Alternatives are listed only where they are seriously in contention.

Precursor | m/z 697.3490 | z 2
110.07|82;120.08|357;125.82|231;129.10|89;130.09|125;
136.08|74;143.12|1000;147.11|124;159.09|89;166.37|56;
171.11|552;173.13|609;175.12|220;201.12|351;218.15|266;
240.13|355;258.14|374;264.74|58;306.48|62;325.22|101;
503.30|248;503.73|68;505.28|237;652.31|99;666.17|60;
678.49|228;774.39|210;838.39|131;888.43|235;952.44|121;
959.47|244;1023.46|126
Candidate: GISLANWM(+15.99)C(+71.04)LAK [75%]
Measured neutral mass: 1392.683 Da
Identified fragments: {"y1-H2O": 129.10, "y1-NH3": 130.09, "a2": 143.12, "y1": 147.11, "immonium W": 159.09, "b2": 171.11, "y2-NH3": 201.12, "y2": 218.15, "b3-H2O": 240.13, "b3": 258.14, "y8-NH3^2+": 503.73, "y4": 505.28, "y5": 652.31, "y6": 838.39, "y7-CH4SO": 888.43, "y7": 952.44, "y8-CH4SO": 959.47, "y8": 1023.46}

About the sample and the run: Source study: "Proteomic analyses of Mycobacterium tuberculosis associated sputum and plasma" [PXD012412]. Species listed for the study: Mycobacterium tuberculosis and Homo sapiens. enzyme=trypsin. Instrument and fragmentation method: Q Exactive, HCD.